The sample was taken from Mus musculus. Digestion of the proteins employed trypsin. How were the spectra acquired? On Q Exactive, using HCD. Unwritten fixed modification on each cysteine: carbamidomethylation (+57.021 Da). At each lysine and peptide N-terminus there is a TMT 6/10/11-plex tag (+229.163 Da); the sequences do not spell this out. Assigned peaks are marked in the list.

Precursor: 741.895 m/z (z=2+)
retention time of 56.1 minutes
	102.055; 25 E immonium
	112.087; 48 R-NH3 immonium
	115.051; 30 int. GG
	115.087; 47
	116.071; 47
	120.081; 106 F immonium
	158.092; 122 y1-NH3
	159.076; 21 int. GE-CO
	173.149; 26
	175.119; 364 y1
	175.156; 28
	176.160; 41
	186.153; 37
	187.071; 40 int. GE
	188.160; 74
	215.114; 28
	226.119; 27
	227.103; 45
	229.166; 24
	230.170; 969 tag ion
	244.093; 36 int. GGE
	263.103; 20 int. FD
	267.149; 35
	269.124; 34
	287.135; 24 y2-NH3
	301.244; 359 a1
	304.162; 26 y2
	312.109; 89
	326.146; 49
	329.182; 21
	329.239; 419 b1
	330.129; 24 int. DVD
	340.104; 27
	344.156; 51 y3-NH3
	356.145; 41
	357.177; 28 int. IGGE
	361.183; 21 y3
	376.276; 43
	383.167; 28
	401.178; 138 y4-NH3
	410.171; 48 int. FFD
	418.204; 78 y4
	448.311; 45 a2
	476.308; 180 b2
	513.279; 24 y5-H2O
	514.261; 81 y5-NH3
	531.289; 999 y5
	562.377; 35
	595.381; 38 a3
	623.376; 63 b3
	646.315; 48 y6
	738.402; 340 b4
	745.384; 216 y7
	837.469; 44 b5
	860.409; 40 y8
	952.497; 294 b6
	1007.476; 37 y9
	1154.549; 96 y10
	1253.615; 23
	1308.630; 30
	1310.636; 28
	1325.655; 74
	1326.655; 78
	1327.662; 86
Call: VFFDVDIGGER 99%
Explained intensity: 83%
Bonds covered: 10 of 10
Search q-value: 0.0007
Observed mass: 1481.775 Da
Order not shown by the fragments: none